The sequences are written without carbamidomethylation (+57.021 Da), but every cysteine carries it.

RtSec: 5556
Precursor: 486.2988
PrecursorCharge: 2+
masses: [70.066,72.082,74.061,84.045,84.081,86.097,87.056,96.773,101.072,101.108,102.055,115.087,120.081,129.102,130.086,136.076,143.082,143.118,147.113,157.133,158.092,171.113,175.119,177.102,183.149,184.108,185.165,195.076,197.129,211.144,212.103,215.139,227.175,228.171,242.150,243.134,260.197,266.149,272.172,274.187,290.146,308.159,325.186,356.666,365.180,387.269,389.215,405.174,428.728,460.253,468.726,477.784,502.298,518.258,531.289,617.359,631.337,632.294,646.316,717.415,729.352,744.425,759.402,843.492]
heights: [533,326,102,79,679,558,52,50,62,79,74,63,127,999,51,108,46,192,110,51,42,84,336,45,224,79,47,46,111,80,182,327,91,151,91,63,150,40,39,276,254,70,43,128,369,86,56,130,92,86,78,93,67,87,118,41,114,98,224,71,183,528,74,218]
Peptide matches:
#1 KVLEDLVR	99%
Modifications: none | Chemical formula: C43H78N12O13 | Bonds covered: 7 of 7 | Observed mass: 970.583 Da | Stretches of unproven order: none
Peak identities:
ion	m/z
V immonium	72.08
E-H2O immonium	84.05
K-NH3 immonium	84.08
L/I immonium	86.10
a1	101.11
E immonium	102.06
y1-NH3	158.09
y1	175.12
b2-NH3	211.14
b2	228.17
y2	274.19
y3	387.27
prec-NH3++	477.78
y4	502.30
y5	631.34
y6	744.43
y7	843.49
Probable second peptide in the scan: NPLDAAVDR/2 at m/z 485.75, with b2 212.10, y2 290.15, b3 325.19, y3 389.22, y4 460.25, y5 531.29, y6 646.32, y7 759.40

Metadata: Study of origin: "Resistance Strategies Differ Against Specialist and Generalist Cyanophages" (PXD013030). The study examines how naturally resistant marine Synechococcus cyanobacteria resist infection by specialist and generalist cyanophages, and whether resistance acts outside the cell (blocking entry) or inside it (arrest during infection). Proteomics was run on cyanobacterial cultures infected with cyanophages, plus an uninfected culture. The sample: organism: Synechococcus; treatment: cyanophage infection. Protease used: trypsin. These are HCD spectra acquired on Q Exactive.